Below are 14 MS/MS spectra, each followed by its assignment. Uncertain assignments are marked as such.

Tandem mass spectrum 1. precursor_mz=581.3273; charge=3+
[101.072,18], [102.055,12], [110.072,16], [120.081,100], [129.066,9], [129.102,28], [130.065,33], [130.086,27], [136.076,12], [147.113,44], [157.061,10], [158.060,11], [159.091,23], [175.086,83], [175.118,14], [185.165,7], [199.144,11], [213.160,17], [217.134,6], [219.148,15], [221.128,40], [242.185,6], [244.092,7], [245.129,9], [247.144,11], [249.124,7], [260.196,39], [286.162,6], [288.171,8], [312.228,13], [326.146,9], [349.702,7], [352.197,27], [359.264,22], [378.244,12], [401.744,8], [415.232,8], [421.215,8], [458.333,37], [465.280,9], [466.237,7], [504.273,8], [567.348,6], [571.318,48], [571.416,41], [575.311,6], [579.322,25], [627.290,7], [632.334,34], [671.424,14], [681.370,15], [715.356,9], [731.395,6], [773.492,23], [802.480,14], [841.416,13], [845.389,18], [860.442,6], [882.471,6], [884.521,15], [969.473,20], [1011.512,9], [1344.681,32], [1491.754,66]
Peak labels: 147.113 -> y1 +K, 260.196 -> y2 +L, 359.264 -> y3 +V, 458.333 -> y4 +V, 571.416 -> y5 +I, 773.492 -> y6 +W(+15.99), 352.197 -> b3 +LTH, 465.280 -> b4 +L, 579.322 -> b5 +N, 841.416 -> b7 +FD, 421.215 -> b7 2+, 969.473 -> b8 +Q, 129.102 -> y1-H2O, 130.086 -> y1-NH3, 242.185 -> y2-H2O, 884.521 -> y7-NH3, 312.228 -> int. IVV, 415.232 -> int. W(+15.99)IV, 466.237 -> int. THLN, 101.072 -> imm Q, 110.072 -> imm H, 120.081 -> imm F, 159.091 -> imm W
Potential peptides:
1. LTHLNFDQW(+15.99)IVVLK: very likely

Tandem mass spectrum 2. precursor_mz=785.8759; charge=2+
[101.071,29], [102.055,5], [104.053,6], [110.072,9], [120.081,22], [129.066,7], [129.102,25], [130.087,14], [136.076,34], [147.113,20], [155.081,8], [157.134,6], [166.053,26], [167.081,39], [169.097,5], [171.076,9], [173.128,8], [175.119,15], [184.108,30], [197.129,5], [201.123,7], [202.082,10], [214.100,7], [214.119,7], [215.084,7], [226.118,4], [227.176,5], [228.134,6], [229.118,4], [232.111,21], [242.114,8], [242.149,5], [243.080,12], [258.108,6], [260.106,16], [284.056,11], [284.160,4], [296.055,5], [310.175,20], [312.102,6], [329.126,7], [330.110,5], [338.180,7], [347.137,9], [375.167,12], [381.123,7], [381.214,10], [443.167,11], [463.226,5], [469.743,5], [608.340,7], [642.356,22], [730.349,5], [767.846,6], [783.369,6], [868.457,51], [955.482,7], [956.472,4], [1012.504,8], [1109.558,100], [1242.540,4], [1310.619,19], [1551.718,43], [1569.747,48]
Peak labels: 147.113 -> y1 +K, 310.175 -> y2 +Y, 381.214 -> y3 +A, 608.340 -> y5 +NL, 868.457 -> y7 +PY, 955.482 -> y8 +S, 1012.504 -> y9 +G, 1109.558 -> y10 +P, 1310.619 -> y12 +SN, 260.106 -> b2 +QM, 347.137 -> b3 +S, 129.102 -> y1-H2O, 130.087 -> y1-NH3, 469.743 -> y8-NH3 2+, 243.080 -> b2-NH3, 329.126 -> b3-H2O, 330.110 -> b3-NH3, 443.167 -> b4-H2O, 1242.540 -> b12-H2O, 101.071 -> a1, 232.111 -> a2, 155.081 -> int. PG, 202.082 -> int. SN, 228.134 -> int. NL, 242.114 -> int. PGS, 375.167 -> int. PYN, 104.053 -> imm M, 136.076 -> imm Y
Potential peptides:
1. QMSNPGSPYNLAYK via the M+1 peak: near certain

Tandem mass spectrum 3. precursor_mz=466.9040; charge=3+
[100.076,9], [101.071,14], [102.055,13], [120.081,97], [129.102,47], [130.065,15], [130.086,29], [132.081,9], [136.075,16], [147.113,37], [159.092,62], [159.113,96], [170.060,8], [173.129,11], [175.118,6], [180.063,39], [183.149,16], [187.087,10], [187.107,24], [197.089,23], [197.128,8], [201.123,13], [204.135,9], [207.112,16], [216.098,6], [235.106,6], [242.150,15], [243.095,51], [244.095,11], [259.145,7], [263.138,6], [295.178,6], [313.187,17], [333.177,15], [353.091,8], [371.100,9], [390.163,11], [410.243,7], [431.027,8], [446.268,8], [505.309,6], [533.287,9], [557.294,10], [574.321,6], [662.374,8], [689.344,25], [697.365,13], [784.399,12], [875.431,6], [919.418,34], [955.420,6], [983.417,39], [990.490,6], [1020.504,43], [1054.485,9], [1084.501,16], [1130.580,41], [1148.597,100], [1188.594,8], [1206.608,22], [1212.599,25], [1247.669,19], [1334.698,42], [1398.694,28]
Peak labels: 147.113 -> y1 +K, 204.135 -> y2 +G, 159.113 -> y3 2+ +L, 533.287 -> y11 2+, 1212.599 -> y12 +M(+15.99), 187.107 -> b2 +SV, 983.417 -> b10, 129.102 -> y1-H2O, 130.086 -> y1-NH3, 1148.597 -> y12-CH4SO, 1247.669 -> y13-CH4SO, 919.418 -> b10-CH4SO, 1188.594 -> b13-CH4SO, 955.420 -> a10, 1398.694 -> precursor
Potential peptides:
1. SVM(+15.99)ALAGIGEVLGK plus a calcium ion in place of two protons (+37.947 Da), site not determined: long shot

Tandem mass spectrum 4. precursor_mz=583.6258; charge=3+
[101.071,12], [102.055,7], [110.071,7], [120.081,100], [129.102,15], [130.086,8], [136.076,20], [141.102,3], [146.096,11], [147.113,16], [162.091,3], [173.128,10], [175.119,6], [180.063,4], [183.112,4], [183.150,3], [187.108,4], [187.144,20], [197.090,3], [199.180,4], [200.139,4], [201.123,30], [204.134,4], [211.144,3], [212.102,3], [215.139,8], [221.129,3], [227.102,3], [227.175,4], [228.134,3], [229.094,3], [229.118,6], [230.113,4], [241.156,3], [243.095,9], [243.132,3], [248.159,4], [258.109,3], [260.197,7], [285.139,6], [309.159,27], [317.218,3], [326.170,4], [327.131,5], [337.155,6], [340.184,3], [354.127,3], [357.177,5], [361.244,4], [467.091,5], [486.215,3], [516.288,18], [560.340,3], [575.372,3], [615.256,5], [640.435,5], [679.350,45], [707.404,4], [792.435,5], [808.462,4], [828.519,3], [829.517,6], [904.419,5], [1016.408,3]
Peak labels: 175.119 -> y1 +R, 516.288 -> y4 +NNI, 679.350 -> y5 +Y, 340.184 -> y5 2+, 792.435 -> y6 +L, 229.118 -> b2 +DL, 357.177 -> b3 +Q, 486.215 -> b4 +E, 615.256 -> b5 +E, 201.123 -> a2, 101.071 -> imm Q, 102.055 -> imm E, 136.076 -> imm Y
Potential peptides:
1. DLQEEINNLYNNIR via the M+1 peak: near certain

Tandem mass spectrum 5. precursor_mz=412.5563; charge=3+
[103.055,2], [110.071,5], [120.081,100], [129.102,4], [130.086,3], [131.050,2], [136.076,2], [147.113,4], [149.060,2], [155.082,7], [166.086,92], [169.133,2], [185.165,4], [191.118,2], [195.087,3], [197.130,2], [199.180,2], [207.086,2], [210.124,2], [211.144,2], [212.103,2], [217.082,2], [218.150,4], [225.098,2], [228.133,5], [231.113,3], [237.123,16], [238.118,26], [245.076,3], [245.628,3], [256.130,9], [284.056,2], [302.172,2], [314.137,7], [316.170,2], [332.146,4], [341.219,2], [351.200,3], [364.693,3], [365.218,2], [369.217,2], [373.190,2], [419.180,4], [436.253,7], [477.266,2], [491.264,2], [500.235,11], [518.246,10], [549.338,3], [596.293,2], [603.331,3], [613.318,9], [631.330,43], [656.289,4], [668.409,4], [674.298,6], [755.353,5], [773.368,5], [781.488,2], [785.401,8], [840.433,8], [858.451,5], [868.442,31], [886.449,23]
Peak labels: 166.086 -> y1 +F, 237.123 -> y2 +A, 195.087 -> b2 +GH, 332.146 -> b3 +H, 419.180 -> b4 +S, 518.246 -> b5 +V, 631.330 -> b6 +L, 316.170 -> b6 2+, 364.693 -> b7 2+ +P, 785.401 -> b8 +G, 886.449 -> b9 +T, 314.137 -> b3-H2O, 500.235 -> b5-H2O, 613.318 -> b6-H2O, 868.442 -> b9-H2O, 491.264 -> b10-H2O 2+, 603.331 -> a6, 858.451 -> a9, 155.082 -> int. PG, 207.086 -> int. HS-H2O, 211.144 -> int. LP, 225.098 -> int. HS, 238.118 -> int. PGT-H2O, 256.130 -> int. PGT, 110.071 -> imm H, 120.081 -> imm F
Potential peptides:
1. GHHSVLPGTIAF: near certain

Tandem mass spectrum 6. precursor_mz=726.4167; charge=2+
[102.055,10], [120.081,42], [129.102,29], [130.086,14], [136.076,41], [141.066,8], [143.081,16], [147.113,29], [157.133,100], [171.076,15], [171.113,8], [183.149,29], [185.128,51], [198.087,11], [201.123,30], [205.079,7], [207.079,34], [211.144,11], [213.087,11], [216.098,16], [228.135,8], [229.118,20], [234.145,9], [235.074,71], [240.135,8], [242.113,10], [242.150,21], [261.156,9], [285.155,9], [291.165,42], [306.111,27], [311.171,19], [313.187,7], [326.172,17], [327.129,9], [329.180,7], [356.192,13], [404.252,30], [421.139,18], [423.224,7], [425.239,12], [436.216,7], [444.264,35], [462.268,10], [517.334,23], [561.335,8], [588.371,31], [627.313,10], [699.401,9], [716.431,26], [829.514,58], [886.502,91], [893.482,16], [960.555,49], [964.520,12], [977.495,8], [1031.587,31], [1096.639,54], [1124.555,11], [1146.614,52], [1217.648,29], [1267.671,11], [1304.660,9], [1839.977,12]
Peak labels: 147.113 -> y1 +K, 462.268 -> y3 +W(+15.99)L, 561.335 -> y4 +V, 886.502 -> y7 +PDI, 1096.639 -> y9 +PL, 185.128 -> b2 +AI, 242.150 -> b3 +G, 356.192 -> b4 +N, 129.102 -> y1-H2O, 130.086 -> y1-NH3, 436.216 -> b5-NH3, 157.133 -> a2, 285.155 -> int. IGN, 326.172 -> int. LPD, 423.224 -> int. PLPD, 425.239 -> int. PDIV, 627.313 -> int. PDIVW(+15.99)
Potential peptides:
1. AIGNPLPDIVW(+15.99)LK: likely

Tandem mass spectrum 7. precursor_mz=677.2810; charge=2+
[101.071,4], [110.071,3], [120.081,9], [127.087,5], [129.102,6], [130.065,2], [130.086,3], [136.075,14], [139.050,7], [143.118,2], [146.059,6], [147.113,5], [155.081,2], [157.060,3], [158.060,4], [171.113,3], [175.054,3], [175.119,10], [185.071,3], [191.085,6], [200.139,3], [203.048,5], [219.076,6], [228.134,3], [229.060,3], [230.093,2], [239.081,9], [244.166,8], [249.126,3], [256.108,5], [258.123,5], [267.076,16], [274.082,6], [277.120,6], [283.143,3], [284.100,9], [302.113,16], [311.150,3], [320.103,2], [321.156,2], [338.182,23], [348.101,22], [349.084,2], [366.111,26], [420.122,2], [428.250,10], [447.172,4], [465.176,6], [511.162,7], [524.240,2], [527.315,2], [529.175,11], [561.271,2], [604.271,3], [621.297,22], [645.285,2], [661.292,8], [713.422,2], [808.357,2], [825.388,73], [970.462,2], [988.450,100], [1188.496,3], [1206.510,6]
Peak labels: 175.119 -> y1 +R, 338.182 -> y2 +Y, 524.240 -> y4 +GE, 621.297 -> y5 +P, 311.150 -> y5 2+, 825.388 -> y7 +FG, 988.450 -> y8 +Y, 1206.510 -> y9 +W(+31.99), 366.111 -> b2 +M(+15.99)W(+31.99), 529.175 -> b3 +Y, 321.156 -> y2-NH3, 604.271 -> y5-NH3, 661.292 -> y6-NH3, 808.357 -> y7-NH3, 302.113 -> b2-CH4SO, 348.101 -> b2-H2O, 465.176 -> b3-CH4SO, 511.162 -> b3-H2O, 645.285 -> precursor-CH4SO 2+, 127.087 -> int. GP-CO, 155.081 -> int. GP, 120.081 -> imm F, 136.075 -> imm Y
Potential peptides:
1. M(+15.99)W(+31.99)YFGPGEYR: very likely

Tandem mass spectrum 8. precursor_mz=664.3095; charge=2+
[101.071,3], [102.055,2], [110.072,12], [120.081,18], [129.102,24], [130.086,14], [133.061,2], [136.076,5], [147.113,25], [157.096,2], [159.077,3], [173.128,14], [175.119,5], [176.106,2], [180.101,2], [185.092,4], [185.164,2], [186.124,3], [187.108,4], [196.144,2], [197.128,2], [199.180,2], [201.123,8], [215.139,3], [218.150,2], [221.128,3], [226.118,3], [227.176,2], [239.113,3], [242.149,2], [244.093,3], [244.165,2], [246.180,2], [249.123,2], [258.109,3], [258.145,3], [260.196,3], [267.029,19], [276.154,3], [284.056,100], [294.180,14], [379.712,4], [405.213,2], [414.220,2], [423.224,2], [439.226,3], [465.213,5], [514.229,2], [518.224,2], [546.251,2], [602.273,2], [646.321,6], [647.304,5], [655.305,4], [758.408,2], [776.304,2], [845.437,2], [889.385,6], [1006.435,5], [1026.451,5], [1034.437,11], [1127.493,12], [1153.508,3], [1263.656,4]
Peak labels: 147.113 -> y1 +K, 294.180 -> y2 +F, 423.224 -> y3 +E, 776.304 -> y6 +DD(+21.98)T, 889.385 -> y7 +L, 1026.451 -> y8 +H, 1127.493 -> y9 +T, 201.123 -> b2 +SL, 439.226 -> b4 +TH, 1034.437 -> b9, 129.102 -> y1-H2O, 130.086 -> y1-NH3, 405.213 -> y3-H2O, 173.128 -> a2, 1006.435 -> a9, 655.305 -> precursor-H2O 2+, 102.055 -> imm E, 110.072 -> imm H, 120.081 -> imm F
Potential peptides:
1. SLTHLDDTEFK with a sodium ion in place of a proton (+21.982 Da) (unlocalised): very likely

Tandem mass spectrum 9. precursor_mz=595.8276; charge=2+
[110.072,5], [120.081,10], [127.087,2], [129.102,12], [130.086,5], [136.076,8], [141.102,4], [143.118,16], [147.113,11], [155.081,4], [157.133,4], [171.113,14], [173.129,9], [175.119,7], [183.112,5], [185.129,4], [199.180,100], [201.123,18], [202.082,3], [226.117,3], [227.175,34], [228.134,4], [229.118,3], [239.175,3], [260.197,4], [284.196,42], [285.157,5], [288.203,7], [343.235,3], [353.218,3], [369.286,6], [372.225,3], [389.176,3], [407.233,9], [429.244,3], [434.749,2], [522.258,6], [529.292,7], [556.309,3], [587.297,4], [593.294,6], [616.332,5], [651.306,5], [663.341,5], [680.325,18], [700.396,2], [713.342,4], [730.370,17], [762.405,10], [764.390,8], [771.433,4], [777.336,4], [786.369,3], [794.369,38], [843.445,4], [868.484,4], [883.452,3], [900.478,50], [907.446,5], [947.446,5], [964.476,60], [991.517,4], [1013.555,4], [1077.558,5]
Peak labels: 147.113 -> y1 +K, 260.197 -> y2 +L, 407.233 -> y3 +M(+15.99), 522.258 -> y4 +D, 593.294 -> y5 +A, 680.325 -> y6 +S, 794.369 -> y7 +N, 907.446 -> y8 +L, 964.476 -> y9 +G, 1077.558 -> y10 +L, 227.175 -> b2 +LL, 284.196 -> b3 +G, 129.102 -> y1-H2O, 130.086 -> y1-NH3, 343.235 -> y3-CH4SO, 616.332 -> y6-CH4SO, 730.370 -> y7-CH4SO, 777.336 -> y7-NH3, 389.176 -> y7-NH3 2+, 900.478 -> y9-CH4SO, 947.446 -> y9-NH3, 1013.555 -> y10-CH4SO, 199.180 -> a2, 143.118 -> int. LG-CO, 171.113 -> int. LG, 202.082 -> int. NS, 228.134 -> int. LN, 285.157 -> int. GLN
Potential peptides:
1. LLGLNSADM(+15.99)LK: near certain

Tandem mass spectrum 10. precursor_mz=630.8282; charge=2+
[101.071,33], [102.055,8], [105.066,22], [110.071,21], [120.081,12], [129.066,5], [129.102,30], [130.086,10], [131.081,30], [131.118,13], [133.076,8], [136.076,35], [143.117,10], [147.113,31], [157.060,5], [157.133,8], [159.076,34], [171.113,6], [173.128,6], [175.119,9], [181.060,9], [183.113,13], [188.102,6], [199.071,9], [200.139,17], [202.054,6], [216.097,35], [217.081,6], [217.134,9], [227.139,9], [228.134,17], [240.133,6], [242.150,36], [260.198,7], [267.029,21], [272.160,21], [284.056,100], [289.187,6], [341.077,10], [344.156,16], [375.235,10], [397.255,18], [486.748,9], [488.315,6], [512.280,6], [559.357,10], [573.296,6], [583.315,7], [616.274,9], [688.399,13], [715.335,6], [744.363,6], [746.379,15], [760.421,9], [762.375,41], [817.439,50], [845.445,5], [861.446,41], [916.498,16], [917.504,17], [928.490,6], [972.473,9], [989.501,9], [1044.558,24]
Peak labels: 175.119 -> y1 +R, 375.235 -> y3 +LS, 488.315 -> y4 +L, 559.357 -> y5 +A, 688.399 -> y6 +E, 817.439 -> y7 +E, 916.498 -> y8 +V, 1044.558 -> y9 +Q, 216.097 -> b2 +SQ, 344.156 -> b3 +Q, 199.071 -> b2-NH3, 188.102 -> a2, 101.071 -> imm Q, 102.055 -> imm E, 917.504 -> y8 isotope
Potential peptides:
1. SQQVEEALLSR via the M+1 peak: very likely

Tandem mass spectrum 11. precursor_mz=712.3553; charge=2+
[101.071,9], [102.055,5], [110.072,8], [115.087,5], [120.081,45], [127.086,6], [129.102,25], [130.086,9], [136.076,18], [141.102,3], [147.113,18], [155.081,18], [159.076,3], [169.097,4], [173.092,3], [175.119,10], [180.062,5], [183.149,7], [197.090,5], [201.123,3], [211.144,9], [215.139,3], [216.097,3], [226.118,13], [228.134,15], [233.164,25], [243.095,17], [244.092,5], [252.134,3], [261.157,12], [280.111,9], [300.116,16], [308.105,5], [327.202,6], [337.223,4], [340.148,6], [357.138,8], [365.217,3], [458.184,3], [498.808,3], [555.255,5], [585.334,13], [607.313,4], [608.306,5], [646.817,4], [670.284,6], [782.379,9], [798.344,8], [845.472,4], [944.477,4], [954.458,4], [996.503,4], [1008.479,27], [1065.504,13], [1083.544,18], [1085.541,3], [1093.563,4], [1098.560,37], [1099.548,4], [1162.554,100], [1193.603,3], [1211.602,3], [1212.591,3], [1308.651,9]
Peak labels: 147.113 -> y1 +K, 555.255 -> y4 +M(+15.99)FN, 670.284 -> y5 +D, 798.344 -> y6 +Q, 1008.479 -> y8 +PL, 1065.504 -> y9 +G, 261.157 -> b2 +FL, 1162.554 -> b10, 129.102 -> y1-H2O, 130.086 -> y1-NH3, 944.477 -> y8-CH4SO, 1098.560 -> y10-CH4SO, 233.164 -> a2, 252.134 -> int. PGP, 365.217 -> int. LPGP, 608.306 -> int. PGPLQD, 101.071 -> imm Q, 120.081 -> imm F
Potential peptides:
1. FLPGPLQDM(+15.99)FNK via the M+1 peak: very likely

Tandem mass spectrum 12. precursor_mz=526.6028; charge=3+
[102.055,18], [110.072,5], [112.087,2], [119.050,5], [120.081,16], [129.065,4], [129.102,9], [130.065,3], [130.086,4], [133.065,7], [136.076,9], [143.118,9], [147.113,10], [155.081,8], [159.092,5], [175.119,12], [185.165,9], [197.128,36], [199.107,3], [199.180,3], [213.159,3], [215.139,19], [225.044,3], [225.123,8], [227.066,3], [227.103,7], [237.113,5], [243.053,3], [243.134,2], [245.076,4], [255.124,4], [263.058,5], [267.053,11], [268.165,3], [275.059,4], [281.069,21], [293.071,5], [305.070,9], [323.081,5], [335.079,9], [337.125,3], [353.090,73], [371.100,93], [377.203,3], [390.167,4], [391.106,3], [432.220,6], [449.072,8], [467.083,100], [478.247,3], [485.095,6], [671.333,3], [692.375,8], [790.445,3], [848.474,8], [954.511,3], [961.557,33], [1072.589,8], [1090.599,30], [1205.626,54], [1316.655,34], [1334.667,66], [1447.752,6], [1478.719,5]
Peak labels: 175.119 -> y1 +R, 432.220 -> y3 +QE, 692.375 -> y5 +FL, 848.474 -> y6 +R, 961.557 -> y7 +L, 1090.599 -> y8 +E, 1205.626 -> y9 +D, 1334.667 -> y10 +E, 1447.752 -> y11 +L, 243.134 -> b2 +EL, 1072.589 -> y8-H2O, 1316.655 -> y10-H2O, 225.123 -> b2-H2O, 102.055 -> a1, 215.139 -> a2, 112.087 -> imm R-NH3, 120.081 -> imm F
Potential peptides:
1. ELEDELRFLQER via the M+1 peak: near certain

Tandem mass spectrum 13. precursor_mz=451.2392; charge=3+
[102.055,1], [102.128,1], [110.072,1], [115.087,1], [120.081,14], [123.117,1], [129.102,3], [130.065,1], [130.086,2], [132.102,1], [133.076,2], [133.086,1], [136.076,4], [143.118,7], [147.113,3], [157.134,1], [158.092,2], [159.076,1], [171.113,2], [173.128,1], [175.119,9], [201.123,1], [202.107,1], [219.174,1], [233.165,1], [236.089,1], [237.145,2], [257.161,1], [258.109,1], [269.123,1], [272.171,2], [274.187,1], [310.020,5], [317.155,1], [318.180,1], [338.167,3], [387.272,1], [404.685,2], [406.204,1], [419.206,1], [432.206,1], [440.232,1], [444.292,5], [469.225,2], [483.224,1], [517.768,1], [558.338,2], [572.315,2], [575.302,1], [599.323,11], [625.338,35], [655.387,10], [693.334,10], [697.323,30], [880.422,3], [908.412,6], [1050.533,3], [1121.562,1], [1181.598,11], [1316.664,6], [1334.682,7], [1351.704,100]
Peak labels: 175.119 -> y1 +R, 274.187 -> y2 +V, 387.272 -> y3 +I, 444.292 -> y4 +G, 558.338 -> y5 +N, 655.387 -> y6 +P, 404.685 -> y7 2+ +D(+37.95), 517.768 -> y9 2+ +II, 1181.598 -> y10 +F, 171.113 -> b2 +GL, 318.180 -> b3 +F, 697.323 -> b6 +IID(+37.95), 908.412 -> b8 +PN, 158.092 -> y1-NH3, 257.161 -> y2-NH3, 143.118 -> a2, 880.422 -> a8, 1351.704 -> precursor, 269.123 -> int. PNG, 120.081 -> imm F
Potential peptides:
1. GLFIIDPNGIVR + a calcium ion in place of two protons (+37.947 Da) (site open): very likely

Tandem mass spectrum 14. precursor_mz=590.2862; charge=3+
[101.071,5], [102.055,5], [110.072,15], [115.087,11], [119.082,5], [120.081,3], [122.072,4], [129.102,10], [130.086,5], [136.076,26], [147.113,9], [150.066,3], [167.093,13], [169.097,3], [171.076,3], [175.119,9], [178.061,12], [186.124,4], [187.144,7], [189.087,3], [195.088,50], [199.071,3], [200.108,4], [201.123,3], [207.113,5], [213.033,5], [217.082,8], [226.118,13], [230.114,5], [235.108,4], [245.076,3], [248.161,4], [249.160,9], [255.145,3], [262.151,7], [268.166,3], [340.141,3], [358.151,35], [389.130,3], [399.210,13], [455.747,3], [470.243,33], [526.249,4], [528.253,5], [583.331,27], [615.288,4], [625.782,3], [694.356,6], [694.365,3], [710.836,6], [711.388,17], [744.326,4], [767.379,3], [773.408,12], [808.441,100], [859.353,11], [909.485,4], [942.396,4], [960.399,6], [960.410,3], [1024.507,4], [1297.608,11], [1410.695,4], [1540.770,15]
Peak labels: 175.119 -> y1 +R, 262.151 -> y2 +S, 399.210 -> y3 +H, 200.108 -> y3 2+, 470.243 -> y4 +A, 583.331 -> y5 +L, 711.388 -> y6 +Q, 808.441 -> y7 +P, 909.485 -> y8 +T, 1024.507 -> y9 +D, 1297.608 -> y12 +GSE, 1410.695 -> y13 +I, 195.088 -> b2 +GH, 358.151 -> b3 +Y, 528.253 -> b5 +IG, 615.288 -> b6 +S, 744.326 -> b7 +E, 859.353 -> b8 +D, 960.410 -> b9 +T, 694.365 -> y6-NH3, 340.141 -> b3-H2O, 942.396 -> b9-H2O, 167.093 -> a2, 189.087 -> int. SE-CO, 199.071 -> int. SE-H2O, 217.082 -> int. SE, 226.118 -> int. PQ, 245.076 -> int. ED, 389.130 -> int. GSED, 101.071 -> imm Q, 102.055 -> imm E, 110.072 -> imm H, 136.076 -> imm Y
Potential peptides:
1. GHYIGSEDTPQLAHSR via the M+1 peak: near certain

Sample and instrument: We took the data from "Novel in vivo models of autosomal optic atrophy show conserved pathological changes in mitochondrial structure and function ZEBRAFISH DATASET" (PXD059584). In terms of species, the sample is from Danio rerio. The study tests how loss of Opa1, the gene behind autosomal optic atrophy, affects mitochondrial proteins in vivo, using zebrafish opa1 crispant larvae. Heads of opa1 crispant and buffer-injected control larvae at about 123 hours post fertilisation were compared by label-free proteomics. Enzyme used for proteolysis: trypsin. MS/MS acquired on Q Exactive. Charge deconvolution was applied to those fragments whose charge was readable.